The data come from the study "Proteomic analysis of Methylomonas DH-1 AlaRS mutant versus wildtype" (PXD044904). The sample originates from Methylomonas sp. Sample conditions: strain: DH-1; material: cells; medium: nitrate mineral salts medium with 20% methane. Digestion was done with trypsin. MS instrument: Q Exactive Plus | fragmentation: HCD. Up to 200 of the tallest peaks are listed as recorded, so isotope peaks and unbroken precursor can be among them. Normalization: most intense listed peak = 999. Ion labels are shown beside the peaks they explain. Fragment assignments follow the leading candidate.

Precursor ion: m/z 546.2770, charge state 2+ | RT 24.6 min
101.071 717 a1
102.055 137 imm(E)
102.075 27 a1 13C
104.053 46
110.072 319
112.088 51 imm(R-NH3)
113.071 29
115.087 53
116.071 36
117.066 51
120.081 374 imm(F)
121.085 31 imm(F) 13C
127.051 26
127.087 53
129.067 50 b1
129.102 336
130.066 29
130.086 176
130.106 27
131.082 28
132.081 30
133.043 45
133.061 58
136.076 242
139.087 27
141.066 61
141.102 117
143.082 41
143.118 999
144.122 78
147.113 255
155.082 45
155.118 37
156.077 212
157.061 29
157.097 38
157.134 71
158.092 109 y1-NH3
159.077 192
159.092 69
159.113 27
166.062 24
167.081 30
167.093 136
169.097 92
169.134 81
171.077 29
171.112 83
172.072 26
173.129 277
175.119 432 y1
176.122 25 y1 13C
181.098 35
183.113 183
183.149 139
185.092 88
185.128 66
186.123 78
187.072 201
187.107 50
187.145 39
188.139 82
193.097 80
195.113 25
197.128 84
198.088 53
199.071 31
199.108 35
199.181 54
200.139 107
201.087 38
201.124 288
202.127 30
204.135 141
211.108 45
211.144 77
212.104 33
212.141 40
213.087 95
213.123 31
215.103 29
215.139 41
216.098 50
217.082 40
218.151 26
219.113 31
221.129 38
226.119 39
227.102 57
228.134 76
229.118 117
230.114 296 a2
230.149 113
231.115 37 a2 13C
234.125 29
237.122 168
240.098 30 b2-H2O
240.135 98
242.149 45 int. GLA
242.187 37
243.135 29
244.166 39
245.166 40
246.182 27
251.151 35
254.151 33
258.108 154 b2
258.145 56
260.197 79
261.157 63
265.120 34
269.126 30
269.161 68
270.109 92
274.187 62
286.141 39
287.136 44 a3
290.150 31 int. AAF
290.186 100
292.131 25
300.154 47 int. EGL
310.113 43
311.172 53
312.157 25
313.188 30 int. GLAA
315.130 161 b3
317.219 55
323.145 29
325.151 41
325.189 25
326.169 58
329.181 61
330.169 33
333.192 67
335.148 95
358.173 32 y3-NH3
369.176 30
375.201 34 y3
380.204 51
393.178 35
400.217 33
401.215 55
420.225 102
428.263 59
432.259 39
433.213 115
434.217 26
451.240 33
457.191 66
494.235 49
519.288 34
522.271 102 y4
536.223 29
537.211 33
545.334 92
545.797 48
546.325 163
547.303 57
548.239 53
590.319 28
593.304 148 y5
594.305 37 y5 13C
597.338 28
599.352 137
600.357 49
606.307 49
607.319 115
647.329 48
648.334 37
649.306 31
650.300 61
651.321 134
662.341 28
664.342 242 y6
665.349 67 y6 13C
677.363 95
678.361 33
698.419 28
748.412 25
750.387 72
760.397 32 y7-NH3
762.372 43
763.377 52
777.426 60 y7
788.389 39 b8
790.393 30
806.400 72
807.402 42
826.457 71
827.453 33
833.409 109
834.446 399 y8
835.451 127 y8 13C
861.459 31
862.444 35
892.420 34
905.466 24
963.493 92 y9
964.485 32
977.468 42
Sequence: (+57.02)-AEGLAAFAER (80%) or another sequence or form (20%)